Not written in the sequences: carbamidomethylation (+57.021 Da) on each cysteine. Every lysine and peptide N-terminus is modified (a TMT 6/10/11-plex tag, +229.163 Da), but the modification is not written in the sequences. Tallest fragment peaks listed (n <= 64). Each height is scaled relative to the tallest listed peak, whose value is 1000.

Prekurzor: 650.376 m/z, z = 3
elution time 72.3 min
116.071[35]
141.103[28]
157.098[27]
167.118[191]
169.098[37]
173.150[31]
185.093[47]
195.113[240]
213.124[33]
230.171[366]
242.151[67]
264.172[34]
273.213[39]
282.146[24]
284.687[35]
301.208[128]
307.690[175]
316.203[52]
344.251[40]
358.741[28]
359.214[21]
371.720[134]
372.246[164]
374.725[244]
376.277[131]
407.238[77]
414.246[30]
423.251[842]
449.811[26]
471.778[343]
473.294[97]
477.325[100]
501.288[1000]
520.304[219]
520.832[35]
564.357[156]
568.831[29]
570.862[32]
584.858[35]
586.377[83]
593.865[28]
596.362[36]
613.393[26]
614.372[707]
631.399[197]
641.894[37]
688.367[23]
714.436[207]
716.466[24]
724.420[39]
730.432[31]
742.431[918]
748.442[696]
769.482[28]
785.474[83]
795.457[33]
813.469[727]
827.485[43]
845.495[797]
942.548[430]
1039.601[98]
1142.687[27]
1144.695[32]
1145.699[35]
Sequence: AAELQAPPPPPSSTK
Conf.: confident, 99%
Monoisotopic mass: 1948.1035 Da
Share of listed intensity explained: 88%
Backbone bonds with an ion: 13 of 14
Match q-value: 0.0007
Measured neutral mass: 1948.106 Da
Assigned peaks:
116.071[35] [unassigned]
141.103[28] [internal AP-CO]
157.098[27] [internal PS-CO]
167.118[191] [internal PP-CO]
169.098[37] [internal AP]
173.150[31] [unassigned]
185.093[47] [internal PS]
195.113[240] [internal PP]
213.124[33] [unassigned]
230.171[366] [whole tag]
242.151[67] [internal LQ]
264.172[34] [unassigned]
273.213[39] [a(1)]
282.146[24] [internal PPS]
284.687[35] [unassigned]
301.208[128] [b(1)]
307.690[175] [unassigned]
316.203[52] [unassigned]
344.251[40] [a(2)]
358.741[28] [unassigned]
359.214[21] [unassigned]
371.720[134] [unassigned]
372.246[164] [b(2)]
374.725[244] [y(5)²⁺]
376.277[131] [y(1)]
407.238[77] [unassigned]
414.246[30] [y(6)-H2O²⁺]
423.251[842] [y(6)²⁺]
449.811[26] [unassigned]
471.778[343] [y(7)²⁺]
473.294[97] [a(3)]
477.325[100] [y(2)]
501.288[1000] [b(3)]
520.304[219] [y(8)²⁺]
520.832[35] [unassigned]
564.357[156] [y(3)]
568.831[29] [y(9)²⁺]
570.862[32] [unassigned]
584.858[35] [unassigned]
586.377[83] [a(4)]
593.865[28] [unassigned]
596.362[36] [b(4)-H2O]
613.393[26] [unassigned]
614.372[707] [b(4)]
631.399[197] [unassigned]
641.894[37] [unassigned]
688.367[23] [unassigned]
714.436[207] [a(5)]
716.466[24] [unassigned]
724.420[39] [b(5)-H2O]
730.432[31] [y(5)-H2O]
742.431[918] [b(5)]
748.442[696] [y(5)]
769.482[28] [unassigned]
785.474[83] [a(6)]
795.457[33] [b(6)-H2O]
813.469[727] [b(6)]
827.485[43] [y(6)-H2O]
845.495[797] [y(6)]
942.548[430] [y(7)]
1039.601[98] [y(8)]
1142.687[27] [unassigned]
1144.695[32] [unassigned]
1145.699[35] [unassigned]

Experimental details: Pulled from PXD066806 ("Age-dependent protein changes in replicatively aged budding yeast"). Organism of origin: Saccharomyces cerevisiae. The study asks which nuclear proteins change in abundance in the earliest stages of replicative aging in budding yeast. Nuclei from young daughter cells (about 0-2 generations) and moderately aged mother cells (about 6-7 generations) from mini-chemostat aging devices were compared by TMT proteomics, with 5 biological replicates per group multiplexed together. Sample details: strain: BY4743 (diploid); material: isolated nuclei. The peptides come from proteins digested with trypsin. For these measurements the instrument was Q Exactive.